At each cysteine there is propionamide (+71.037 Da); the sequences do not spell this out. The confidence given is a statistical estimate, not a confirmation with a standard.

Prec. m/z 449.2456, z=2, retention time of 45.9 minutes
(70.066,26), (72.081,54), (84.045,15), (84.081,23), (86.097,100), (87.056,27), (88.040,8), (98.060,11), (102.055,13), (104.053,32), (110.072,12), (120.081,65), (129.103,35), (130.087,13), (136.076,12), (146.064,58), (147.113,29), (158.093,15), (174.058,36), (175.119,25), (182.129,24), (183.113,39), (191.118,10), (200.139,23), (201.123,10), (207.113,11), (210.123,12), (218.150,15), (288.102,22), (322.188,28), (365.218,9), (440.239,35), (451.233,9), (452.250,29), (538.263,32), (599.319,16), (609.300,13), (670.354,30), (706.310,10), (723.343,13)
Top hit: QVAFSFAK - 99%
Mass error: +1.2 ppm
Intensity explained: 41%
Cleavages seen: 6 of 7
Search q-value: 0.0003
Taxon: Bos taurus
Labelled peaks: 72.08: imm(V), 84.05: imm(Q-NH3), 84.08: imm(K-NH3), 120.08: imm(F), 129.10: y1-H2O, 130.09: y1-NH3, 147.11: y1, 200.14: a2, 201.12: y2-NH3, 210.12: b2-H2O, 218.15: y2, 365.22: y3, 440.24: prec-H2O²⁺, 452.25: y4, 599.32: y5, 670.35: y6

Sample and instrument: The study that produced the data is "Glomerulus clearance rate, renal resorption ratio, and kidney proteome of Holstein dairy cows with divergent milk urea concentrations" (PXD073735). Sample: Bos taurus. Recorded for this sample: strain: German Holstein; material: kidney cortex and medulla; medium: total mixed ration, 15% crude protein. Proteins were digested with trypsin. Instrument | Q Exactive HF.